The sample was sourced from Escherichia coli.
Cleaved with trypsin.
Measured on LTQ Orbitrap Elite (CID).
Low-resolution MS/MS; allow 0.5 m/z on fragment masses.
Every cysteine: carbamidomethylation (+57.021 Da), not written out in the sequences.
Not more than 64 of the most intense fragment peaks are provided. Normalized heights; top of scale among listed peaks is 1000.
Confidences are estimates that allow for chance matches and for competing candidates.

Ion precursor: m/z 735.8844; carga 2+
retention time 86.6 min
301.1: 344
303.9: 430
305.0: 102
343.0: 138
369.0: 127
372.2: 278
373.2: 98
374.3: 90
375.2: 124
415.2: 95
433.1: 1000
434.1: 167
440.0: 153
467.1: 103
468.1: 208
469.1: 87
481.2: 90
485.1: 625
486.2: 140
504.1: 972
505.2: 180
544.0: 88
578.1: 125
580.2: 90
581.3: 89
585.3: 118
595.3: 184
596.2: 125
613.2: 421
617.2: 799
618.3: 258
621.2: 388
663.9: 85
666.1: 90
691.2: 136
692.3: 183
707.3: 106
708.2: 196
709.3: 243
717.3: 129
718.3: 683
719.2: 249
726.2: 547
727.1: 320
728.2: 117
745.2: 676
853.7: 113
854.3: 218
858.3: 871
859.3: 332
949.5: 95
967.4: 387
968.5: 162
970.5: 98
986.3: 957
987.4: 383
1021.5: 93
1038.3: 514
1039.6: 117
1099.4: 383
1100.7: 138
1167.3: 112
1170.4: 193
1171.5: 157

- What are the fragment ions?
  {"y2 +ER": 303.9, "y3 +E": 433.1, "y4 +A": 504.1, "y5 +L": 617.2, "y6 +Q": 745.2, "y7 +L": 858.3, "y8 +Q": 986.3, "y9 +L": 1099.4, "y10 +A": 1170.4, "b3 +DGQ": 301.1, "b5 +AL": 485.1, "b6 +Q": 613.2, "b7 +L": 726.2, "b8 +Q": 854.3, "b9 +L": 967.4, "b10 +A": 1038.3, "b11 +E": 1167.3, "b5-18": 467.1, "b5-17": 468.1, "b7-18": 708.2, "b7-17": 709.3, "b10-17": 1021.5, "y3 13C": 434.1, "b5-17 13C": 469.1, "b5 13C": 486.2, "y4 13C": 505.2, "y5 13C": 618.3, "y7 13C": 859.3, "b9 13C": 968.5, "y8 13C": 987.4, "y10 13C": 1171.5}

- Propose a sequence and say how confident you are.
  DGQALQLQLAEER, very strong

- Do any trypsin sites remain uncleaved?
  Zero.